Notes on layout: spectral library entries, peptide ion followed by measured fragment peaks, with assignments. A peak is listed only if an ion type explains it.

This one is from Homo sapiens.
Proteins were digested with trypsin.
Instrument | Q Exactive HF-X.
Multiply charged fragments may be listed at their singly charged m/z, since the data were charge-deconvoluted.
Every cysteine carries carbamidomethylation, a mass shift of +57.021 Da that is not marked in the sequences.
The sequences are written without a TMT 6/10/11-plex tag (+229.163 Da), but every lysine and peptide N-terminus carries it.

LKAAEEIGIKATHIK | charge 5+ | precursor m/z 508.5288
102.055;96 [immonium E],
110.071;664 [immonium H],
230.171;638 [intact tag],
343.255;52 [b1],
376.277;832 [y1],
489.361;607 [y2],
528.372;125 [int GIK],
626.420;279 [y3],
700.514;58 [b2],
727.468;55 [y4],
771.551;85 [b3],
842.588;200 [b4],
943.639;103 [a5],
971.631;462 [b5],
1072.679;221 [a6],
1100.674;999 [b6],
1155.766;124 [y6],
1185.764;61 [a7],
1213.759;138 [b7],
1270.780;460 [b8],
1325.870;229 [y8],
1383.863;57 [b9],
1438.953;64 [y9],
1713.130;78 [a10],
1741.124;545 [b10],
1784.165;49 [a11],
1812.161;393 [b11],
1885.215;158 [a12],
1895.200;254 [b12-H2O],
1913.209;342 [b12]
Chance of being right: 0.99

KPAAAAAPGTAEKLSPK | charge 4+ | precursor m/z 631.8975
230.171;715 [intact tag],
240.135;87 [int PAA],
376.277;143 [y1],
382.209;75 [int PAAAA],
473.330;454 [y2],
559.435;355 [a1],
560.362;231 [y3],
587.430;480 [b1],
673.447;127 [y4],
727.525;106 [a3],
755.520;165 [b3],
798.562;170 [a4],
813.467;69 [int PGTAEK],
826.557;387 [b4],
869.599;202 [a5],
897.594;674 [b5],
940.637;227 [a6],
968.632;999 [b6],
1011.674;105 [a7],
1030.705;167 [y5],
1039.669;732 [b7],
1159.748;70 [y6],
1230.784;76 [y7],
1331.836;78 [y8],
1388.857;188 [y9],
1485.908;970 [y10],
1556.944;155 [y11],
1699.019;74 [y13],
2524.554;904 [prec]
Chance of being right: 0.99

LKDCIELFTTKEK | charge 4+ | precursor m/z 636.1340
120.081;128 [immonium F],
230.171;626 [intact tag],
343.255;62 [b1],
376.276;248 [y1],
505.319;81 [y2],
815.541;443 [b3],
947.576;68 [a4],
963.625;61 [y4],
975.571;138 [b4],
1060.661;117 [a5],
1064.674;88 [y5],
1088.656;62 [b5],
1189.704;91 [a6],
1211.743;128 [y6],
1217.699;363 [b6],
1324.826;88 [y7],
1330.783;164 [b7],
1453.869;78 [y8],
1477.850;58 [b8],
1726.984;75 [y10],
2541.519;999 [prec]
Chance of being right: 0.99